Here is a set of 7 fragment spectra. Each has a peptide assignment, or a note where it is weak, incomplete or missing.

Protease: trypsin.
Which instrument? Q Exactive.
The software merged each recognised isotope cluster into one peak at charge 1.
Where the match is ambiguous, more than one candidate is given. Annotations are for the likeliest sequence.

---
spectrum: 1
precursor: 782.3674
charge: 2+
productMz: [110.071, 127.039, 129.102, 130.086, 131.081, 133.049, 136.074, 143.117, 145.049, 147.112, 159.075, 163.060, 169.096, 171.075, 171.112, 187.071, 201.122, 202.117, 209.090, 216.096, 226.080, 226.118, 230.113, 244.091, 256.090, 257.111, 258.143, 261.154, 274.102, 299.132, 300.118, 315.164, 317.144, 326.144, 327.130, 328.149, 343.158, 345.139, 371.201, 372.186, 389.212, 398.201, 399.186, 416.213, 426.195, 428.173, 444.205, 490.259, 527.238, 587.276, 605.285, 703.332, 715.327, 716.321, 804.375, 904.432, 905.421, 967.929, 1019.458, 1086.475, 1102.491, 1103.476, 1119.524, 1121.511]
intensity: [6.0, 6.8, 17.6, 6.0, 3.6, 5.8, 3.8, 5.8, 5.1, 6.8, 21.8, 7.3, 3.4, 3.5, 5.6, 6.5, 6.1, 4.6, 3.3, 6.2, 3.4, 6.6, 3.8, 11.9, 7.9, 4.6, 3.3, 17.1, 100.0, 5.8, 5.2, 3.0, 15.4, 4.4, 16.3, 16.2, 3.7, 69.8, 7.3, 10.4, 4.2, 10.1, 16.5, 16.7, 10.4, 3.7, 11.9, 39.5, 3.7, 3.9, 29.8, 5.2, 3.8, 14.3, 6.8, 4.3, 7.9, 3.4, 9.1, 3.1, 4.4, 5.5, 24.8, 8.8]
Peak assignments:
y1 147.112
y2 261.154
y3 389.212
y4 490.259
y5 605.285
y7 804.375
y8 905.421
y13²⁺ 703.332
b2 159.075
b3 274.102
b4 345.139
b5 444.205
y1-H2O 129.102
y1-NH3 130.086
y3-H2O 371.201
y3-NH3 372.186
y5-H2O 587.276
y6-H2O 715.327
y6-NH3 716.321
b3-H2O 256.090
b4-H2O 327.130
b5-H2O 426.195
b6-H2O 527.238
a2 131.081
a4 317.144
a5 416.213
int. AV-CO 143.117
int. AV 171.112
int. DA 187.071
int. VT 201.122
int. TQ-CO 202.117
int. TN 216.096
int. TQ 230.113
int. QN(deam) 244.091
int. VTN 315.164
int. GDAV 343.158
Plausible peptides:
#1 TGDAVTNTAQN(deam)TQNK (99%)
Mass error: +1.9 ppm
Intensity explained: 73%
Neutral mass: 1562.720 Da
Order not shown by the fragments: T1-G2, T6-N7, A9-Q10

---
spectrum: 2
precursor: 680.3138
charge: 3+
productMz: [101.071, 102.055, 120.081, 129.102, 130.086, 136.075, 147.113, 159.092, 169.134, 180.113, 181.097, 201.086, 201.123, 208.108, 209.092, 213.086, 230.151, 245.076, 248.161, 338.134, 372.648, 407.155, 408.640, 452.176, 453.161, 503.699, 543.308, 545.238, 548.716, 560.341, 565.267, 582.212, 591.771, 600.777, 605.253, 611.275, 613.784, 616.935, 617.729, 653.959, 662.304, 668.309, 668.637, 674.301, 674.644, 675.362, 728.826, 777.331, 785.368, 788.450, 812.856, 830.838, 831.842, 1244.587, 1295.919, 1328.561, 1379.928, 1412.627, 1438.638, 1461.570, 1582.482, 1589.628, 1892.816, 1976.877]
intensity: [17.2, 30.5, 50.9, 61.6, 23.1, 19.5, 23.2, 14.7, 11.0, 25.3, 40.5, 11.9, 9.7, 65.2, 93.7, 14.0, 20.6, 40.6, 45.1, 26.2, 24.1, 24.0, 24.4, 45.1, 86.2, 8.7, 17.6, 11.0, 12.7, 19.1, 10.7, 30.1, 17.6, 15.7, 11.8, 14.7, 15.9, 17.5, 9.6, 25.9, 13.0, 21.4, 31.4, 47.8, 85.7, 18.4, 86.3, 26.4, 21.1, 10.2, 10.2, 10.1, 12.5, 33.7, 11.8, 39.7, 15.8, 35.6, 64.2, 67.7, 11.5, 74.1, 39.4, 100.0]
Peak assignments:
y1 147.113
y2 248.161
y5 560.341
y6 675.362
y7 788.450
y11 1244.587
y13²⁺ 728.826
y14²⁺ 785.368
b17 1892.816
y1-H2O 129.102
y1-NH3 130.086
y2-H2O 230.151
y5-NH3 543.308
y11-H2O²⁺ 613.784
y13-H2O 1438.638
b2-H2O 208.108
b2-NH3 209.092
b3-NH3 338.134
b4-H2O 452.176
b4-NH3 453.161
b5-H2O 565.267
b6-H2O 662.304
b7-H2O 777.331
b13-H2O 1461.570
b14-H2O 1589.628
a1 101.071
precursor-H2O³⁺ 674.301
precursor-NH3³⁺ 674.644
int. PD 213.086
int. ED 245.076
imm. E 102.055
imm. F 120.081
Plausible peptides:
#1 QPEDIPDFAEAIDQALTK, carrying a calcium ion in place of two protons (+37.947 Da) at an undetermined site (40%)
#2 something else (60%)
Neutral mass: 2037.920 Da

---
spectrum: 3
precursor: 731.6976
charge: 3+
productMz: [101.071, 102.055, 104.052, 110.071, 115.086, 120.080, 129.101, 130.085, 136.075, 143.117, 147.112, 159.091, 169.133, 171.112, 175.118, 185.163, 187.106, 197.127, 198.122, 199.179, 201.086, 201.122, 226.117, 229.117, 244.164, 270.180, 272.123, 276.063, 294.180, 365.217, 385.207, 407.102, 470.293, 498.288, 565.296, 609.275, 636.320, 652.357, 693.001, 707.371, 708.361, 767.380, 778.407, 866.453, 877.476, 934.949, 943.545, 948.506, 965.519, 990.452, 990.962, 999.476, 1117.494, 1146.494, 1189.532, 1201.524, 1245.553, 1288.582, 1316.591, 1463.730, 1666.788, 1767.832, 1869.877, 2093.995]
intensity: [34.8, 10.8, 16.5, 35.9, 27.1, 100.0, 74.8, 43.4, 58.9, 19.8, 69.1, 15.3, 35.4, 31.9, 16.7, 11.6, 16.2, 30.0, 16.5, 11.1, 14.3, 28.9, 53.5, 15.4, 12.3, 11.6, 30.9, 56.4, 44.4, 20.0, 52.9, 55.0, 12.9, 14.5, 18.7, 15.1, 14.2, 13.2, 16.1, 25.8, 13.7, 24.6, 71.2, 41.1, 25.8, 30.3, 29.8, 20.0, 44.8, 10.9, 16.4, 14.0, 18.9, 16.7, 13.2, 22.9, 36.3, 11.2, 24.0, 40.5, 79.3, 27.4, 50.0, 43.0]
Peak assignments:
y1 147.112
y2 294.180
y3 365.217
y5 565.296
y6 636.320
y7 707.371
y8 778.407
y9 877.476
y10 948.506
y13²⁺ 652.357
y16 1666.788
y17 1767.832
y18²⁺ 934.949
y20 2093.995
b2 197.127
b10 1117.494
b11 1245.553
b12 1316.591
y1-H2O 129.101
y1-NH3 130.085
y14-NH3²⁺ 708.361
y19-NH3²⁺ 990.452
a2 169.133
int. AV-CO 143.117
int. AV 171.112
int. PQ-CO 198.122
int. AE 201.086
int. PQ 226.117
int. AAE 272.123
imm. Q 101.071
imm. E 102.055
imm. F 120.080
y19-NH3²⁺ iso1 990.962
Plausible peptides:
#1 VPQTTPDEINQAVAAAAEAFK + a sodium ion in place of a proton (+21.982 Da) (site open) (90%)
Neutral mass: 2192.071 Da

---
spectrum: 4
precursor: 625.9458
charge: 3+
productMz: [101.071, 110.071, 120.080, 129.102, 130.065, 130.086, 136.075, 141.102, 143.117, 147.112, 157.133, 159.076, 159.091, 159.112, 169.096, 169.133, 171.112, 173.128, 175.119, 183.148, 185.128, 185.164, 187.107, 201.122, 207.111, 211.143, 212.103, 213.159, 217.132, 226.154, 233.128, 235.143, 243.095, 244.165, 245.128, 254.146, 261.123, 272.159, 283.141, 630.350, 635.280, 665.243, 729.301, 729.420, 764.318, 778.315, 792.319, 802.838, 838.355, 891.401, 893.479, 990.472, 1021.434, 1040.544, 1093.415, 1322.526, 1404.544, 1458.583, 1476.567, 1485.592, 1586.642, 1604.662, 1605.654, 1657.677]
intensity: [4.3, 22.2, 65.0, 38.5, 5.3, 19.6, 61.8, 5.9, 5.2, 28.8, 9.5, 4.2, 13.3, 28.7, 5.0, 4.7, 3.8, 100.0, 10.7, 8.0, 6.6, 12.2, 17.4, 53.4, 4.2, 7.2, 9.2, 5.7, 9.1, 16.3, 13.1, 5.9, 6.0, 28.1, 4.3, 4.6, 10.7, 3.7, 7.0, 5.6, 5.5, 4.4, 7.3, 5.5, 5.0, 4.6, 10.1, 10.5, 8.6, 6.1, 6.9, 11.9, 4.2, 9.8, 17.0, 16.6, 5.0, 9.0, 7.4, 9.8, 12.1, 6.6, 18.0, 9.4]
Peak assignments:
y1 147.112
y2 244.165
y14 1604.662
y14²⁺ 802.838
y15²⁺ 838.355
b2 201.122
b3 272.159
b8 792.319
b10 1093.415
b13 1322.526
b14 1485.592
y1-H2O 129.102
y1-NH3 130.086
y2-H2O 226.154
y14-H2O 1586.642
y15-H2O 1657.677
b3-H2O 254.146
a2 173.128
a8 764.318
int. AP-CO 141.102
int. LA-CO 157.133
int. TG 159.076
int. AP 169.096
int. LA 185.128
int. PN 212.103
int. FP-CO 217.132
int. FP 245.128
int. APN 283.141
imm. F 120.080
imm. Y 136.075
imm. W 159.091
Plausible peptides:
#1 SLAPNAAEWDATGYFPK, carrying a calcium ion in place of two protons (+37.947 Da) at an undetermined site (90%)
Neutral mass: 1874.816 Da

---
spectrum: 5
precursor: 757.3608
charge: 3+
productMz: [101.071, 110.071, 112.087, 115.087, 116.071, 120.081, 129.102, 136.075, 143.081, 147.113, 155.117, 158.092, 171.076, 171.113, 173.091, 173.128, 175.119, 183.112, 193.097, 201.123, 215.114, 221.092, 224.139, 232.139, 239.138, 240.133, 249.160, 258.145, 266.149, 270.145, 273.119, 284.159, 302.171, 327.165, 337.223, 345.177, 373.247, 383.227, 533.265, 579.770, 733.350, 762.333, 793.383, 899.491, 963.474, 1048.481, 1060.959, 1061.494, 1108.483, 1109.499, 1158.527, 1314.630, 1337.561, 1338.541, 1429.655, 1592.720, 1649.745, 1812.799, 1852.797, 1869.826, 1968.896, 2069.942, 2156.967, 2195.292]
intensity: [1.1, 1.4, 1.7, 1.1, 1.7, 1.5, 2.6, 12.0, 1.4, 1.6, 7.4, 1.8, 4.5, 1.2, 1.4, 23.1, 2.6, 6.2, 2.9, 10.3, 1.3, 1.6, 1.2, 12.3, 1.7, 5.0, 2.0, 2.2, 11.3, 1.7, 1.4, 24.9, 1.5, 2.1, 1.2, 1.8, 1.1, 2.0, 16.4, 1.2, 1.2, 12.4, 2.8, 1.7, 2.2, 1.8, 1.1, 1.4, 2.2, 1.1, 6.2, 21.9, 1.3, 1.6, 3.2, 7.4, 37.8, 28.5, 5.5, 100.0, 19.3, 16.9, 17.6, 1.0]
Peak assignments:
y1 175.119
y2 232.139
y5 533.265
y7 762.333
y11 1158.527
y11²⁺ 579.770
y12 1314.630
y13 1429.655
y14 1592.720
y15 1649.745
y16 1812.799
y17 1869.826
y18 1968.896
y19 2069.942
y20 2156.967
b2 201.123
b3 302.171
b20²⁺ 1048.481
y1-NH3 158.092
y2-NH3 215.114
y17-NH3 1852.797
b2-H2O 183.112
b3-H2O 284.159
b4-H2O 383.227
a2 173.128
int. TA 173.091
int. GY-CO 193.097
int. GY 221.092
int. TVG-H2O 240.133
int. TVG 258.145
int. STVG 345.177
imm. R-NH3 112.087
imm. Y 136.075
Plausible peptides:
#1 ISTVGYGYDRPIADNN(deam)TAEGR (80%)
#2 ISTVGYGYDRPIADN(deam)NTAEGR (20%)
Neutral mass: 2269.061 Da

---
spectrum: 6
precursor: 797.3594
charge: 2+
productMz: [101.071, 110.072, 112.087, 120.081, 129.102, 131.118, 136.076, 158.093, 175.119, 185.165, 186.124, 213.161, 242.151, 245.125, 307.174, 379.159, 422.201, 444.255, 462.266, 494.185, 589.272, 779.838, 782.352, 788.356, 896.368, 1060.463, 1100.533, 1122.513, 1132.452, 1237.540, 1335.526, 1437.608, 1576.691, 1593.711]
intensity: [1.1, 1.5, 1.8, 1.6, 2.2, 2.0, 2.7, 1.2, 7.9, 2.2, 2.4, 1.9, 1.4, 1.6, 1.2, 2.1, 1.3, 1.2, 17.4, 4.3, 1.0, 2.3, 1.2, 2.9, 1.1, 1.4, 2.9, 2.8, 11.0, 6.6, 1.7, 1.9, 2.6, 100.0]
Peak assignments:
y1 175.119
y4 462.266
y9 1100.533
y10 1237.540
b2 242.151
b4 494.185
b9 1132.452
y1-NH3 158.093
y2-NH3 245.125
y4-H2O 444.255
precursor-H2O²⁺ 788.356
precursor 1593.711
imm. Q 101.071
imm. R-NH3 112.087
imm. F 120.081
imm. Y 136.076
Plausible peptides:
#1 IQDDNVYFDSLSR with a sodium ion in place of a proton (+21.982 Da); the site is not settled (40%)
#2 something else (60%)
Neutral mass: 1592.704 Da

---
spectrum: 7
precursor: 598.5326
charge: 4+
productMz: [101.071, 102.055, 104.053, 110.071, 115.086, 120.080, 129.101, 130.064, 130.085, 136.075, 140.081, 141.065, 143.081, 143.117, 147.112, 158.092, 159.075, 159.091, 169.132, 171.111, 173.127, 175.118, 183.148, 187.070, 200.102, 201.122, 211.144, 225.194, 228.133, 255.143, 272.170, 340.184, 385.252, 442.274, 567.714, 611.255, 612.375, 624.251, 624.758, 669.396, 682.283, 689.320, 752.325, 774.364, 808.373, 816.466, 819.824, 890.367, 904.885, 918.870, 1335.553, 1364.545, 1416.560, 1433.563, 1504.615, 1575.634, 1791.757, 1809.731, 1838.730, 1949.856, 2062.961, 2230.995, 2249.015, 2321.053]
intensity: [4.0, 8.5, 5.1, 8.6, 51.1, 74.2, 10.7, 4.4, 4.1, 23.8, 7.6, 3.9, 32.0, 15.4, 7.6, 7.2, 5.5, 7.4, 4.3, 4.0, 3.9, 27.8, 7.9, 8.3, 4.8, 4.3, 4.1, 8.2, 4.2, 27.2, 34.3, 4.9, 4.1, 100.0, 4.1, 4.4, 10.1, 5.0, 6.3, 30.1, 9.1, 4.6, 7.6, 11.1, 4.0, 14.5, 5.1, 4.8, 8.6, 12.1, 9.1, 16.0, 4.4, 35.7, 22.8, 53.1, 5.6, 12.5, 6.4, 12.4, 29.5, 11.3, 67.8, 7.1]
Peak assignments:
y1 175.118
y2 272.170
y3 385.252
y4 442.274
y6 612.375
y7 669.396
y8 816.466
y19 2062.961
y21 2249.015
b2 143.081
b3 200.102
b15 1575.634
y1-NH3 158.092
y2-NH3 255.143
y21-H2O 2230.995
a2 115.086
int. LG-CO 143.117
int. GE-CO 159.075
int. LG 171.111
int. LP-CO 183.148
int. GE 187.070
int. LP 211.144
int. GGL 228.133
imm. E 102.055
imm. M 104.053
imm. F 120.080
imm. Y 136.075
Plausible peptides:
#1 AAGELGFMGLYTNPDFGGLGLPR, carrying a calcium ion in place of two protons (+37.947 Da) at an undetermined site (40%)
#2 something else (60%)
Neutral mass: 2390.101 Da